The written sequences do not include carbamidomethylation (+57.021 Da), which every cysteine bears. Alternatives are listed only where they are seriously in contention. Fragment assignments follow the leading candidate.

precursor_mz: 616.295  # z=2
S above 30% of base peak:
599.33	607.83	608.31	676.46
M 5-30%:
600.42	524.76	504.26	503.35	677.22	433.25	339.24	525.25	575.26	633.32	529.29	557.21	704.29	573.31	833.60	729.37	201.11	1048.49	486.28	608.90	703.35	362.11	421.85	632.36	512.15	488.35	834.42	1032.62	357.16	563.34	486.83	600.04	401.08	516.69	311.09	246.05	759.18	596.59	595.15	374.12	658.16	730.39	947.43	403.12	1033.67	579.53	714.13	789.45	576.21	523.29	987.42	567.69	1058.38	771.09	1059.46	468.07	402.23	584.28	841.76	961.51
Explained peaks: y2 at 246.05 | y3 at 374.12 | y4 at 503.35 | y5 at 632.36 | y6 at 703.35 | b4 at 401.08 | b5 at 529.29 | b7 at 729.37 | y3-NH3 at 357.16 | y4-NH3 at 486.28 | b7 13C at 730.39
Rank 1: ALTDQAEEQAR
Certainty: almost certain, 99%
PTMs: none
Chemical formula: C49H82N16O21
Explained intensity: 13%
Protein match: Cyclic nucleotide-binding domain-containing protein (AB1Y20_021003, A0AB34JIV4)
Location: 421-431
Species: Prymnesium parvum
Residues the ladder does not order: A1-D4, A10-R11

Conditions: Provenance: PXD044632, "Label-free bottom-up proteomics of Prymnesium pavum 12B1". Derived from Prymnesium parvum. The sample: strain: 12B1; material: lyophilized cell pellet; extract: tryptic peptides (urea/SDS lysate). Digest: trypsin. MS2 spectra: CID, acquired on Orbitrap Fusion. Fragments were measured at unit resolution, so match them within 0.5 m/z.